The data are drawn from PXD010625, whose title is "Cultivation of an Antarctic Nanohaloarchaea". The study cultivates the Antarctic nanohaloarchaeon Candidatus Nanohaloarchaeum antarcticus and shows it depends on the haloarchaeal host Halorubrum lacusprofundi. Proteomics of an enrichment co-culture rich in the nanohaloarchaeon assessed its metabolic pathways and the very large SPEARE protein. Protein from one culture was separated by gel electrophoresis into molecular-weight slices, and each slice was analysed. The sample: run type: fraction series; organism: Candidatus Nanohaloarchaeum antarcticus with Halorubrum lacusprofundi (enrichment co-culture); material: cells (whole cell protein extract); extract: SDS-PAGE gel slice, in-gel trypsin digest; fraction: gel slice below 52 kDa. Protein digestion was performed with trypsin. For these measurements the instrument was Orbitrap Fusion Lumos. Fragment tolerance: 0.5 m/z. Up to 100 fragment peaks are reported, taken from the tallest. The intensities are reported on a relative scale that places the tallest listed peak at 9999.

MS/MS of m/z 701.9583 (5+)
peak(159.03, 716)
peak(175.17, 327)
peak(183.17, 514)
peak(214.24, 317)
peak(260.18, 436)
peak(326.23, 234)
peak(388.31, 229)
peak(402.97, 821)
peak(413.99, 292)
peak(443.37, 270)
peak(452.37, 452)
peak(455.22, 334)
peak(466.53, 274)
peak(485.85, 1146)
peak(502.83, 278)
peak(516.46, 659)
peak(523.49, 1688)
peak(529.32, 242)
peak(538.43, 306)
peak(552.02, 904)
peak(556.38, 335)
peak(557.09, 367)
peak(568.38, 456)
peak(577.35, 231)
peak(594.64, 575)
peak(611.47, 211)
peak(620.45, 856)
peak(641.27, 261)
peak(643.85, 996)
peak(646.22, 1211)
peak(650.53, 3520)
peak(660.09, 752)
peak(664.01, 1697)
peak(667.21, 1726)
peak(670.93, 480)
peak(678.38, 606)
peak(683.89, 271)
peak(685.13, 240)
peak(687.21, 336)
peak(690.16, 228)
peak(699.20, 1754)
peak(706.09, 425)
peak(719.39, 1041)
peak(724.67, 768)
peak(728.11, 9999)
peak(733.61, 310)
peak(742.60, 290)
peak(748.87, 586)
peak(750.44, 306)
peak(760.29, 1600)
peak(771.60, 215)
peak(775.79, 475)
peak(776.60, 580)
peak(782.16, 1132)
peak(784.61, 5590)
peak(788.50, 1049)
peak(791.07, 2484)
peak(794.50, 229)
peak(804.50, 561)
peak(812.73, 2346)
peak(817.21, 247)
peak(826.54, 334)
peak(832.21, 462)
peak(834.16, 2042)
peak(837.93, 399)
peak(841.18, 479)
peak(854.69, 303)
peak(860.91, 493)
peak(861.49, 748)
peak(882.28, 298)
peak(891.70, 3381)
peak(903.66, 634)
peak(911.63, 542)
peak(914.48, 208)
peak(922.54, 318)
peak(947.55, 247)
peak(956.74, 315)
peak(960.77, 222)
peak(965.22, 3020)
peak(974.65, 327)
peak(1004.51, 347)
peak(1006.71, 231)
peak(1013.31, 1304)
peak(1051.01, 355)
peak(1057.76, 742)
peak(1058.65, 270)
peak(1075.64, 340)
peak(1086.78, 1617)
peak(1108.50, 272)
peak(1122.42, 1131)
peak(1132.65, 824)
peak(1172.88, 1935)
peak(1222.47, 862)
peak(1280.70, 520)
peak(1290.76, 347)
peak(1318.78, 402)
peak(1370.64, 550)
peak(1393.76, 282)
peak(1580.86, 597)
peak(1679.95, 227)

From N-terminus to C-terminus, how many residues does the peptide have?
33 residues long.

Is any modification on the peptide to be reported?
The answer is no.

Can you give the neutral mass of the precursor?
M = (m/z − 1.00728) × 5 = 3504.755 Da.

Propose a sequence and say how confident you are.
TGTPIDEIVHVTAGWFDVLGASHAGMQAVRVDR - confident, 99%

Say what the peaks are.
728.11 -> y14++; 784.61 -> y15++; 891.70 -> y17++; 965.22 -> y18++; 834.16 -> y16++; 1172.88 -> y22++; 664.01 -> y12++; 1086.78 -> y20++; 1013.31 -> y28+++ or y9-H2O+; 782.16 -> y22+++; 1122.42 -> y21++; 643.85 -> y18+++; 552.02 -> y10++; 1222.47 -> y23++ or y11-NH3+; 620.45 -> y11++; 260.18 -> b3+; 1290.76 -> y24++; 175.17 -> y1+

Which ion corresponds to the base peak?
m/z 728.11 is identified as y14++, representing the last 14 residues (GASHAGMQAVRVDR), charge 2+.

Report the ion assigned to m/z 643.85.
The signal at m/z 643.85 is annotated y18+++: the last 18 residues (FDVLGASHAGMQAVRVDR), charge 3+.

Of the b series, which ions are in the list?
b3.

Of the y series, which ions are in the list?
y1, y10, y11, y12, y14, y15, y16, y17, y18, y20, y21, y22 and y24.